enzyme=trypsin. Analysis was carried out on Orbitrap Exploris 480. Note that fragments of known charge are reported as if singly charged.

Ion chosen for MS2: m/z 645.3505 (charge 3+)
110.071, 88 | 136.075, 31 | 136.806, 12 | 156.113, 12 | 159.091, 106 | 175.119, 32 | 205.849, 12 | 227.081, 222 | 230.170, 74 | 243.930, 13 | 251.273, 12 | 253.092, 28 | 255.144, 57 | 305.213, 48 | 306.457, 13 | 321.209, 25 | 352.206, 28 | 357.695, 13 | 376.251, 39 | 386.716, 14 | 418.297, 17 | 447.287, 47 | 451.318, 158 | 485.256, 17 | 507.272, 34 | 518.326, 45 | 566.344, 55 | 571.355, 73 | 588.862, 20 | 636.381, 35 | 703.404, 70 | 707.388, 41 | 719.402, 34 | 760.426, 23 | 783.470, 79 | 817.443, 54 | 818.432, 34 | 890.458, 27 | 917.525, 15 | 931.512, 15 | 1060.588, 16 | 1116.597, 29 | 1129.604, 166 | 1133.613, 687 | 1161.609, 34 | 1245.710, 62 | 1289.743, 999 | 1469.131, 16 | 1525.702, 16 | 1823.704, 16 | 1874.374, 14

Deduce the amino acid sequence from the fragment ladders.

Neutral mass 1933.030 Da (precursor m/z 645.3505, 3+).

The y series is read from the C-terminus and starts from water plus a proton (19.018):
y1 451.318: +432.300 = K(+304.21)
y2 566.344: +115.026 = D
y3 703.404: +137.060 = H
y4 818.432: +115.028 = D
y5 931.512: +113.080 = L/I
Remainder from the last y ion to MH+: 1002.52 = a gap that this step does not resolve

We read the b series from the N-terminus, starting from a proton (1.007):
b1 376.251: +375.244 = A with the terminal +304.21
b2 447.287: +71.036 = A
b3 518.326: +71.039 = A
b5 760.426: +242.100 = a mass that would fit N + Q
b6 817.443: +57.017 = G
b8 1116.597: +299.154 = a mass that would fit L/I + W

b 817.443 plus y 931.512 differs from the neutral mass plus two protons by 186.09 = W

Together the steps give [+304.2071]-AAA[242.100]GWLDHDK[+304.2071], with each open stretch written as its mass. Leu and Ile weigh the same, so both are written L.

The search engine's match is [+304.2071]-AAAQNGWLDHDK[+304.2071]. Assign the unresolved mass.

- QN: calculated 242.102, observed 242.100
Whole peptide: calculated 1933.030 Da, measured 1933.030.

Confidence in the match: 0.99
Labelled peaks:
451.318 y1
566.344 y2
703.404 y3
352.206 y3²⁺
818.432 y4
931.512 y5
376.251 b1
447.287 b2
518.326 b3
760.426 b5
817.443 b6
1116.597 b8
110.071 immonium H
159.091 immonium W
305.213 whole tag